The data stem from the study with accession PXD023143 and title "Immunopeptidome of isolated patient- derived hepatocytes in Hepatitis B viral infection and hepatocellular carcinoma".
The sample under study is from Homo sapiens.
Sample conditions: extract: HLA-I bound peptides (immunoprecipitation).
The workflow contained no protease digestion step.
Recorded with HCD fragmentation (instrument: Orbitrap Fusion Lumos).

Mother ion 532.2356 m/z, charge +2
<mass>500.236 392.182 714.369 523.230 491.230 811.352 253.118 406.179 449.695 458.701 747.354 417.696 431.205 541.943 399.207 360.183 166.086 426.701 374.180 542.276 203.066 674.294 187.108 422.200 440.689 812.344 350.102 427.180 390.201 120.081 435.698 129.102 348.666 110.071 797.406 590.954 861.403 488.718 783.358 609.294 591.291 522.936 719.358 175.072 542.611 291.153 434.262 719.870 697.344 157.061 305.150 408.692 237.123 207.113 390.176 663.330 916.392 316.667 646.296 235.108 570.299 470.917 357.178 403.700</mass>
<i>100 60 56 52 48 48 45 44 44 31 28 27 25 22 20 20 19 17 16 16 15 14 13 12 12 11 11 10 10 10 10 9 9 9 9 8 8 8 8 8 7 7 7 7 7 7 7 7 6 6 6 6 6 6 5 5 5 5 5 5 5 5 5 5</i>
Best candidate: SDM[+15.9949]PRAHSF (very high)
Chemical formula: C44H66N14O15S
Share of listed intensity explained: 58%
Bonds covered: 6 of 8
Protein: SH3 domain-binding protein 2 (SH3BP2, P78314)
Location: 218-226
Taxon: Homo sapiens
Stretches of unproven order: P4-A6
Fragment annotation: 166.086 y1, 253.118 y2, 390.176 y3, 714.369 y6, 861.403 y7, 431.205 y7^2+, 488.718 y8^2+, 203.066 b2, 350.102 b3, 674.294 b6, 811.352 b7, 406.179 b7^2+, 449.695 b8^2+, 235.108 y2-H2O, 697.344 y6-NH3, 797.406 y7-CH4SO, 399.207 y7-CH4SO^2+, 422.200 y7-H2O^2+, 747.354 b7-CH4SO, 440.689 b8-H2O^2+, 175.072 a2, 646.296 a6, 783.358 a7, 500.236 parent-CH4SO^2+, 523.230 parent-H2O^2+, 110.071 Imm-H, 120.081 Imm-F